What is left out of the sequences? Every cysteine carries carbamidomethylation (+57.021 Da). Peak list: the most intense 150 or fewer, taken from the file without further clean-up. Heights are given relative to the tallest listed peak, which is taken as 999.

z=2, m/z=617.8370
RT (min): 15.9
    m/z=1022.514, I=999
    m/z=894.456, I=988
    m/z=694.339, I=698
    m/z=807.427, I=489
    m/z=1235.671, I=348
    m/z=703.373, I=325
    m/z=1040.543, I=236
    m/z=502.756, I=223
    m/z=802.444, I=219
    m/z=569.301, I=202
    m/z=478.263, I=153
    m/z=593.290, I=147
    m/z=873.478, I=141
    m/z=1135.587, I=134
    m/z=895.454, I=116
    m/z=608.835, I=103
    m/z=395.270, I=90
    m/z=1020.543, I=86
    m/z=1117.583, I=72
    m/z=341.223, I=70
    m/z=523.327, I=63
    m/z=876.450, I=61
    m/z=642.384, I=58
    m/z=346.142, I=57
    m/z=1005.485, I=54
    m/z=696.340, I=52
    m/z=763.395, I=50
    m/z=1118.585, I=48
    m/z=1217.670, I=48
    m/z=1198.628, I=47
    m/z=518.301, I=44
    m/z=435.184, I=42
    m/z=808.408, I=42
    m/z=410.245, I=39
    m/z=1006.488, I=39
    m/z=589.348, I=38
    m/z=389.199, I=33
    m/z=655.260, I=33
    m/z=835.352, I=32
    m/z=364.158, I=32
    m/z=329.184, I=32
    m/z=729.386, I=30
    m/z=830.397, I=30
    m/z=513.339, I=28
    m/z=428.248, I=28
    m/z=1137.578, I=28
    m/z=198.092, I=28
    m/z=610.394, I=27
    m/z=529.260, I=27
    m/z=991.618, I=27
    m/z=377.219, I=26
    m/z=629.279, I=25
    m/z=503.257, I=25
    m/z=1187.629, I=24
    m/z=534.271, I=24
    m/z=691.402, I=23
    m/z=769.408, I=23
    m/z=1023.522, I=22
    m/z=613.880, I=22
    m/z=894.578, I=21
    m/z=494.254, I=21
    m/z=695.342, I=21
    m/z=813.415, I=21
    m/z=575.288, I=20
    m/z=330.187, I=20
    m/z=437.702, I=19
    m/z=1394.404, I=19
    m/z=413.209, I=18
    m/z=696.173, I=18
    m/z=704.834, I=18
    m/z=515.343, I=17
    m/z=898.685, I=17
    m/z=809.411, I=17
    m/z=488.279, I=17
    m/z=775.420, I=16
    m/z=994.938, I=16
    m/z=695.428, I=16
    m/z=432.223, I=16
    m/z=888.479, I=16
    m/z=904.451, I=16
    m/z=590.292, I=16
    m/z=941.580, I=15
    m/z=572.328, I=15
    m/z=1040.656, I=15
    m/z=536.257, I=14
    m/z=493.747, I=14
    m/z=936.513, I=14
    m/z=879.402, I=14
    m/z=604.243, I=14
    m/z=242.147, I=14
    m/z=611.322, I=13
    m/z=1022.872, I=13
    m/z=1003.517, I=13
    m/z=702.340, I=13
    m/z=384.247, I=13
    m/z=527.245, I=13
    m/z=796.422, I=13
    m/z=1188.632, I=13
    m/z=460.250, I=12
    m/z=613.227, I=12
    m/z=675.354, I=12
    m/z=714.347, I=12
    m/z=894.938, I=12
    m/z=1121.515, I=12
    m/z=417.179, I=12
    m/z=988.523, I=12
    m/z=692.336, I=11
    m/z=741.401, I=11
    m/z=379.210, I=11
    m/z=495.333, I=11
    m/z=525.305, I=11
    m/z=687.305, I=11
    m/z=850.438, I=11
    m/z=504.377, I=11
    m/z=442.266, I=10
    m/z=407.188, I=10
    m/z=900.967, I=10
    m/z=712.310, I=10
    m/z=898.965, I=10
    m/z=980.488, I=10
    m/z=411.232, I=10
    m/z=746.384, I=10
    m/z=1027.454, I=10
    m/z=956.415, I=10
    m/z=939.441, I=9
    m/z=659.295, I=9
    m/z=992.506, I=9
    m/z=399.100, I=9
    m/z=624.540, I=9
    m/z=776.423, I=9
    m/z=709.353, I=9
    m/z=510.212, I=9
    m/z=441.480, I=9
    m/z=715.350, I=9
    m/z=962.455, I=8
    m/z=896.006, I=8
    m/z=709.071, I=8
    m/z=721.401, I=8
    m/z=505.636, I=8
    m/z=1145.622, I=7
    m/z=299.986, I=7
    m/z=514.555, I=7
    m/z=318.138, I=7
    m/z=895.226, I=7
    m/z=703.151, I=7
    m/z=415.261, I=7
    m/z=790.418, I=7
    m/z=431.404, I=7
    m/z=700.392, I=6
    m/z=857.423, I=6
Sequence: VLQSLTDTTTR, probability 0.99
Formula: C51H91N15O20; Calculated mass: 1233.6565 Da; Share of listed intensity explained: 54%; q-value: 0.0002; Residues the ladder does not order: V1-L2, T9-R11
Fragment ions:
* 329.18 = internal LQS
* 341.22 = b3
* 377.22 = y3
* 410.25 = b4-H2O
* 428.25 = b4
* 442.27 = internal LQSL
* 460.25 = y4-H2O
* 478.26 = y4
* 502.76 = y9-H2O 2+
* 503.26 = y9-H2O 2+ M+1
* 523.33 = b5-H2O
* 593.29 = y5
* 608.84 = precursor-H2O 2+
* 642.38 = b6
* 694.34 = y6
* 695.34 = y6 M+1
* 807.43 = y7
* 876.45 = y8-H2O
* 894.46 = y8
* 1005.49 = y9-NH3
* 1006.49 = y9-NH3 M+1
* 1022.51 = y9
* 1023.52 = y9 M+1
* 1117.58 = y10-H2O
* 1118.59 = y10-H2O M+1

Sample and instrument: The analysed material came from Phytophthora nicotianae. The digest was prepared with trypsin. The instrument used was timsTOF Pro.